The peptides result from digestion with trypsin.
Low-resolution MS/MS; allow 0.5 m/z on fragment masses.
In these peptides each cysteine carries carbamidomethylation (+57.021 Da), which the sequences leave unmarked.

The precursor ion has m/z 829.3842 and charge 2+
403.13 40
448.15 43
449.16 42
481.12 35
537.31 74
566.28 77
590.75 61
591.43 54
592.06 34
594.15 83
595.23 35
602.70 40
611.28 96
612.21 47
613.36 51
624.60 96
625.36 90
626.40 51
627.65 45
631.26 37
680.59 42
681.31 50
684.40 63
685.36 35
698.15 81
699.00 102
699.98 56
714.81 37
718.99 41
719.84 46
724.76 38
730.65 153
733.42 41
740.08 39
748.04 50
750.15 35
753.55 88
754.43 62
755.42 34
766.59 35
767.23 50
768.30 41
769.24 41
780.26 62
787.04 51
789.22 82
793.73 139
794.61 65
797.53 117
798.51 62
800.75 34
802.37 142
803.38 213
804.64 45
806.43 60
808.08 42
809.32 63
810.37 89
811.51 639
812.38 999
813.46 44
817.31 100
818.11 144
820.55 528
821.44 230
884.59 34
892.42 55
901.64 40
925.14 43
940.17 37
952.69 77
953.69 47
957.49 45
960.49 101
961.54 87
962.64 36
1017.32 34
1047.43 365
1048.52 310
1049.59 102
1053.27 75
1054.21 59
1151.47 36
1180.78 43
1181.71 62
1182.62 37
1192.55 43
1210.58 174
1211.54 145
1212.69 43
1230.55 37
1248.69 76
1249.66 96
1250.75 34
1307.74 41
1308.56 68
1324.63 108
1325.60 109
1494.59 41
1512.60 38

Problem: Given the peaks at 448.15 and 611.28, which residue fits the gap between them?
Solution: Delta = 163.13; match: tyrosine (Y) (residue mass 163.06).

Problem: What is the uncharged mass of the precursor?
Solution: 1656.754 Da. Working: subtract the proton mass 1.00728 from the m/z, then multiply by 2.

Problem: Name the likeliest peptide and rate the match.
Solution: YGLNYSEFM[Oxidation]NYLK
Estimated confidence: secure, 99%

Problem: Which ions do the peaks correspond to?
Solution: b4 448.15, y4 537.31, b5-NH3 594.15, b5-NH3 iso1 595.23, b5 611.28, b5 iso1 612.21, b6-NH3 681.31, y5 684.40, y5 iso1 685.36, b7-H2O 809.32, b7-NH3 810.37, prec-H2O^2 820.55, b8-NH3 957.49, y7 960.49, y8 1047.43, y9-H2O 1192.55, y9 1210.58, y9 iso1 1211.54, y10 1324.63, y10 iso1 1325.60

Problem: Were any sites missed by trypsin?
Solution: None present.

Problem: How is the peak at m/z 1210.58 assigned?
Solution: m/z 1210.58 is labelled y9, which refers to the last 9 residues (YSEFMNYLK), charge 1+.